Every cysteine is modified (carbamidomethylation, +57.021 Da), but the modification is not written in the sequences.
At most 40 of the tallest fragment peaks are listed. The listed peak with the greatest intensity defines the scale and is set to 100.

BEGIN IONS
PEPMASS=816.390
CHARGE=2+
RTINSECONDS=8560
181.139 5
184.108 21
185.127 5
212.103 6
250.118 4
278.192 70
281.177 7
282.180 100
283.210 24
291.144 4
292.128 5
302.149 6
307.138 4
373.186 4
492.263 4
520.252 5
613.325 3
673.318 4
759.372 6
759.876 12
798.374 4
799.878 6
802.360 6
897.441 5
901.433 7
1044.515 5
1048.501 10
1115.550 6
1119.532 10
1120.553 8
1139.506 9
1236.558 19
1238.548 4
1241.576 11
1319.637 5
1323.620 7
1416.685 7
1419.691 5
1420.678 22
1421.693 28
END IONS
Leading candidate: NPPGFAFVEFEDPR[Label:13C(6)15N(4)], probability 0.99
Mods: a heavy SILAC label on R14 | Chemical formula: C70[13C]6H104N14[15N]4O22 | Theoretical neutral mass: 1630.7655 Da | Bonds covered: 10 of 13 | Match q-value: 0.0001 | Order taken from the database: G4-F5, F10-D12
Fragment assignments:
184.108: a2
185.127: y1
212.103: b2
282.180: y2
291.144: b3-H2O
292.128: b3-NH3
302.149: int. PGF
373.186: int. PGFA
520.252: int. PGFAF
673.318: y5
759.372: y13 2+
802.360: y6
901.433: y7
1048.501: y8
1119.532: y9
1323.620: y11
1420.678: y12
1421.693: y12 M+1

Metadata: The analysed material came from Homo sapiens. Sample conditions: strain: HEK293T; material: cells; extract: FLAG pull-down of PP7-tagged RNA. Protease: trypsin. Note that the data were acquired on Orbitrap Fusion with HCD fragmentation.